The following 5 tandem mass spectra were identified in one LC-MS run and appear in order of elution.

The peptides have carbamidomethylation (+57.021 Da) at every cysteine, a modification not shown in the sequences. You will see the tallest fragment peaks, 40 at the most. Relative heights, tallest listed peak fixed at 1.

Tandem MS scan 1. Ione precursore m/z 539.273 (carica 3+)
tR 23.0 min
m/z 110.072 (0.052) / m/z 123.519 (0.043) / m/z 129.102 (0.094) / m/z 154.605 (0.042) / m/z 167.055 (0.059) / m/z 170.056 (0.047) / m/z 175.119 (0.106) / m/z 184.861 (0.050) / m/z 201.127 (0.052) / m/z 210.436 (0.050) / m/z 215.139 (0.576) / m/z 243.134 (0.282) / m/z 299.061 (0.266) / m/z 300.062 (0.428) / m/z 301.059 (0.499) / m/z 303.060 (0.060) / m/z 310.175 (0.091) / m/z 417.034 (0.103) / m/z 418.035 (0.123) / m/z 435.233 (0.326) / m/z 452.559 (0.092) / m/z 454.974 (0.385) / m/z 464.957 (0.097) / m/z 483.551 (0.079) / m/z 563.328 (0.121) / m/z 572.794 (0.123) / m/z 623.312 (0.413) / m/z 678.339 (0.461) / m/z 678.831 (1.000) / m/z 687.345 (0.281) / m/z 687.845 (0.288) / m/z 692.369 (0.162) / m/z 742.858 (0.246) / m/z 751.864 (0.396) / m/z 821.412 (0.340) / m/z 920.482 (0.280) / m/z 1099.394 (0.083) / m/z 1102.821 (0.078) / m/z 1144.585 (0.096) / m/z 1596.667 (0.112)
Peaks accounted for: 678.831 -> y11-NH3 2+; 215.139 -> a2; 678.339 -> y11-H2O 2+; 623.312 -> y10 2+; 751.864 -> y12 2+; 821.412 -> y6; 435.233 -> y3; 687.845 -> y11 2+ M+1; 243.134 -> b2; 687.345 -> y11 2+; 920.482 -> y7; 742.858 -> y12-H2O 2+; 692.369 -> y5; 572.794 -> y9 2+; 563.328 -> y4; 175.119 -> y1; 1144.585 -> y9; 110.072 -> Imm-H
Rank 1: LEQTSHVEEKPYR (prob. 99%)
Modified residues: none; Formula: C70H110N20O24; Share of listed intensity explained: 65%

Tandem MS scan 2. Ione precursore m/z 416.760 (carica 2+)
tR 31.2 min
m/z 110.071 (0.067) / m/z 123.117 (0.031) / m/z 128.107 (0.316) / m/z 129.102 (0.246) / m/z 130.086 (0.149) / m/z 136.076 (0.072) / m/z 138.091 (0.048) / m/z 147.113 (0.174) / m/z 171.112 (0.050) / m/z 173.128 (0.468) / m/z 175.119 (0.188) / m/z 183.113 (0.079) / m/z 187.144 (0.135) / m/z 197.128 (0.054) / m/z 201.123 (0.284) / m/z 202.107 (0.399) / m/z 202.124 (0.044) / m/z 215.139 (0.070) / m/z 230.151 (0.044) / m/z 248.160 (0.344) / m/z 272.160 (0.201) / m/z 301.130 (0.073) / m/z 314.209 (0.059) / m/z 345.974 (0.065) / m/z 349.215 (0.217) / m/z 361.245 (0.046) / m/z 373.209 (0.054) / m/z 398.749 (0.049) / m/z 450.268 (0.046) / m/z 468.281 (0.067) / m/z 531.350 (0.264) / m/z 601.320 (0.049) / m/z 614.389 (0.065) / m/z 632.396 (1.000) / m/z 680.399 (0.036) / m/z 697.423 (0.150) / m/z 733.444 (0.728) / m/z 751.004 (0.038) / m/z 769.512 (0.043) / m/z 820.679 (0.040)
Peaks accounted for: 632.396 -> y6; 733.444 -> y7; 173.128 -> a2; 248.160 -> y2; 201.123 -> b2; 531.350 -> y5; 129.102 -> y1-H2O; 272.160 -> internal TLG; 147.113 -> y1; 130.086 -> y1-NH3; 187.144 -> internal TL-CO; 183.113 -> b2-H2O; 215.139 -> internal TL; 614.389 -> y6-H2O; 197.128 -> internal TL-H2O; 373.209 -> internal TTLG; 171.112 -> internal LG; 361.245 -> y3; 230.151 -> y2-H2O
Rank 1: VTTLGLTK (prob. 99%)
Modified residues: none; Formula: C37H69N9O12; Share of listed intensity explained: 68%

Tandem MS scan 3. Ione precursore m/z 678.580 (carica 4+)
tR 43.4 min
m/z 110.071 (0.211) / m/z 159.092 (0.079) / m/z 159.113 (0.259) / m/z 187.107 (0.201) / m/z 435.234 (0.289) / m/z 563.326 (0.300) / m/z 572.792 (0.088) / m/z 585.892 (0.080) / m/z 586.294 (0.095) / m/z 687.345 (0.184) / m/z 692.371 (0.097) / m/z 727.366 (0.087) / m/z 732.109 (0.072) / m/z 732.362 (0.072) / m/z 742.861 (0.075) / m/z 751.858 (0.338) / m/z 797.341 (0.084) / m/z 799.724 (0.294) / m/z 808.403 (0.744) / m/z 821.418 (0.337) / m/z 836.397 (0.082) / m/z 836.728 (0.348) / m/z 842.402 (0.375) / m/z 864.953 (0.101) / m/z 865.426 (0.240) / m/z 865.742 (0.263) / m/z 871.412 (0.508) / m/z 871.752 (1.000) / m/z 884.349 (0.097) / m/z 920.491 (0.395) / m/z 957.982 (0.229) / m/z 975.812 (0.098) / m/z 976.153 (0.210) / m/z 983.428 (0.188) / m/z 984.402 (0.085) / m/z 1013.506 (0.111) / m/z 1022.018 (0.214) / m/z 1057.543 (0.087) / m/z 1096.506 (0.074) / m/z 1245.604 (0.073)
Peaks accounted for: 871.752 -> y21 3+ M+1; 808.403 -> y13 2+; 871.412 -> y21 3+; 920.491 -> y7; 842.402 -> y20 3+; 751.858 -> y12 2+; 821.418 -> y6; 563.326 -> y4; 435.234 -> y3; 159.113 -> a2; 957.982 -> y15 2+; 1022.018 -> y16 2+; 110.071 -> Imm-H; 187.107 -> b2; 983.428 -> b8; 687.345 -> y11 2+; 1013.506 -> y16-NH3 2+; 864.953 -> y14 2+; 692.371 -> y5; 572.792 -> y9 2+; 727.366 -> y17 3+; 1057.543 -> y8; 797.341 -> b7; 159.092 -> Imm-W; 742.861 -> y12-H2O 2+; 1096.506 -> b9; 1245.604 -> y10
Rank 1: VSESEHQWLLEQTSHVEEKPYR (prob. 99%)
Modified residues: none; Formula: C119H179N33O40; Share of listed intensity explained: 77%

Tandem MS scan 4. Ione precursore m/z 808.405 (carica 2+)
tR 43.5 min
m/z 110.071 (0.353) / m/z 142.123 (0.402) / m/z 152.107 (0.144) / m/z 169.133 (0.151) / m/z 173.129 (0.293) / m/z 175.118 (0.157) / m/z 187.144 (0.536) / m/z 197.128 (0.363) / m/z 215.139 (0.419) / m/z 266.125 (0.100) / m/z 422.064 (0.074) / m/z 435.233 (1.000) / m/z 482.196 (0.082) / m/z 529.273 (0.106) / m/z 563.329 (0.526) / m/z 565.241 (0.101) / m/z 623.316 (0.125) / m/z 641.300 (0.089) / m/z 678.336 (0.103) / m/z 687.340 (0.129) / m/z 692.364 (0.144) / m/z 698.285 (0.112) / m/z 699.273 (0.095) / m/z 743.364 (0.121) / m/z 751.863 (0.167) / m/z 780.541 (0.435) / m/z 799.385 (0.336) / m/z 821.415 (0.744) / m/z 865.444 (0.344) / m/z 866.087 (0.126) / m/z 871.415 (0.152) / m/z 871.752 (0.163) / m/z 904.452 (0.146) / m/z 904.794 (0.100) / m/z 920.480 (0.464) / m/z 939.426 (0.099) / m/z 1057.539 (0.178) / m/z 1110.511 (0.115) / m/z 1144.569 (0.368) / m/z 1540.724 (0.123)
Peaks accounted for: 435.233 -> y3; 821.415 -> y6; 563.329 -> y4; 920.480 -> y7; 215.139 -> a2; 1144.569 -> y9; 110.071 -> Imm-H; 1057.539 -> y8; 751.863 -> y12 2+; 175.118 -> y1; 692.364 -> y5; 687.340 -> y11 2+; 623.316 -> y10 2+; 529.273 -> y8 2+; 678.336 -> y11-H2O 2+
Rank 1: LEQTSHVEEKPYR (prob. 99%)
Modified residues: none; Formula: C70H110N20O24; Share of listed intensity explained: 51%

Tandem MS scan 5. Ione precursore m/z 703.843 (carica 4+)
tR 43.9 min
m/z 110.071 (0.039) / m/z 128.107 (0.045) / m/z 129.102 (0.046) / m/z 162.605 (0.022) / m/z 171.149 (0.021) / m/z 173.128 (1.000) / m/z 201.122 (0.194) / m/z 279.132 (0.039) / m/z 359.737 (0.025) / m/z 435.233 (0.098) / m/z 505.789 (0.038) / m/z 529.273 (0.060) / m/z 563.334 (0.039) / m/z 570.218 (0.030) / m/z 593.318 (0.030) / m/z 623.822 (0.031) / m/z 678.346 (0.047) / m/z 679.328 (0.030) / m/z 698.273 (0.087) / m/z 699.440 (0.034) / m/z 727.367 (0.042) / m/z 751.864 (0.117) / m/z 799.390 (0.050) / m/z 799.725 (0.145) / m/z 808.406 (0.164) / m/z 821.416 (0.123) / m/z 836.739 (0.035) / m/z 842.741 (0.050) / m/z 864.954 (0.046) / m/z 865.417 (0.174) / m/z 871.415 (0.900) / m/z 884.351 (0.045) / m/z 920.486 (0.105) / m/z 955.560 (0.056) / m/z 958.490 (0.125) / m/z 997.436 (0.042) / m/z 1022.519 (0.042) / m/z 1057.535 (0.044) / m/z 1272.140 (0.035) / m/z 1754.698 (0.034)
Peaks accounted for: 173.128 -> a2; 871.415 -> y21 3+; 201.122 -> b2; 808.406 -> y13 2+; 821.416 -> y6; 751.864 -> y12 2+; 920.486 -> y7; 435.233 -> y3; 529.273 -> y8 2+; 799.390 -> y19 3+; 678.346 -> y11-H2O 2+; 864.954 -> y14 2+; 1057.535 -> y8; 727.367 -> y17 3+; 110.071 -> Imm-H; 563.334 -> y4
Rank 1: TVSESEHQWLLEQTSHVEEKPYR (prob. 99%)
Modified residues: none; Formula: C123H186N34O42; Share of listed intensity explained: 71%

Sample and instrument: The biological material was derived from Homo sapiens. Precursor fragmentation: HCD.